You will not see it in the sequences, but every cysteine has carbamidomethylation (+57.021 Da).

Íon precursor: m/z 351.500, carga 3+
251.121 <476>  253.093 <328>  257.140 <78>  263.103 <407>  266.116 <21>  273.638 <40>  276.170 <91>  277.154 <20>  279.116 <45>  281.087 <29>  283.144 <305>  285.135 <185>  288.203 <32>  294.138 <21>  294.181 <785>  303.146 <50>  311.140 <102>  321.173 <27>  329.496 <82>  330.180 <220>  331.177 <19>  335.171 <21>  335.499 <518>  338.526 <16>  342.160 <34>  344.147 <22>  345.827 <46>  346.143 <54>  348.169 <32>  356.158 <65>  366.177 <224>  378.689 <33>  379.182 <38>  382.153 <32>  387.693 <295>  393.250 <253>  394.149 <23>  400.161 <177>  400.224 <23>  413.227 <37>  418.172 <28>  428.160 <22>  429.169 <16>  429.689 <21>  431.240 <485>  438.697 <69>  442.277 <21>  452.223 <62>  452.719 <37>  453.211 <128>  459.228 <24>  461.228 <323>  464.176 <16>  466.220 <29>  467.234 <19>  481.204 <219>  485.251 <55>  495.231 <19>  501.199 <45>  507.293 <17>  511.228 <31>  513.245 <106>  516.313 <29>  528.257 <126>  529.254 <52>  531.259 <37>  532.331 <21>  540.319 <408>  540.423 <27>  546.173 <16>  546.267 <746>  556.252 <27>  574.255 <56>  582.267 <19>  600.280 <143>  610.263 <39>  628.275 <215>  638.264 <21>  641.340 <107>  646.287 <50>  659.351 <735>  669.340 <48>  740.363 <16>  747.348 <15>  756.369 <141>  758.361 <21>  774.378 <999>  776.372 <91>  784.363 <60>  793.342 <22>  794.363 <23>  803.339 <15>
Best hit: MFDIDHFK
Posterior probability: 99%
Competing matches: none in contention
Source protein: diguanylate cyclase (MXAN_1525, Q1DC46) | Protein's organism: Myxococcus xanthus | Observed mass: 1051.478 Da | Residues whose order the peaks leave open: F7-K8
Assignments: a2 = 251.121, internal DH = 253.093, internal HF-CO = 257.140, internal FD = 263.103, y4++ = 273.638, y2-H2O = 276.170, y2-NH3 = 277.154, b2 = 279.116, internal HF = 285.135, y2 = 294.181, y5-H2O++ = 321.173, y5++ = 330.180, internal DID = 344.147, parent-NH3+++ = 345.827, internal IDH = 366.177, y6-H2O++ = 378.689, y6-NH3++ = 379.182, y6++ = 387.693, internal DHF = 400.161, y3-H2O = 413.227, y3 = 431.240, y7-H2O++ = 452.223, y7-NH3++ = 452.719, y7++ = 461.228, internal DIDH = 481.204, internal IDHF = 513.245, y4-H2O = 528.257, y4 = 546.267, y5-H2O = 641.340, y5 = 659.351, y6-H2O = 756.369, y6 = 774.378

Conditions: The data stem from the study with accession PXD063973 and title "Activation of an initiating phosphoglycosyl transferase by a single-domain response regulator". Species sampled: Myxococcus xanthus DK 1622. Recorded for this sample: strain: DK1622 background; material: cells. The peptides result from digestion with trypsin. MS2 spectra: HCD, acquired on Orbitrap Exploris 480.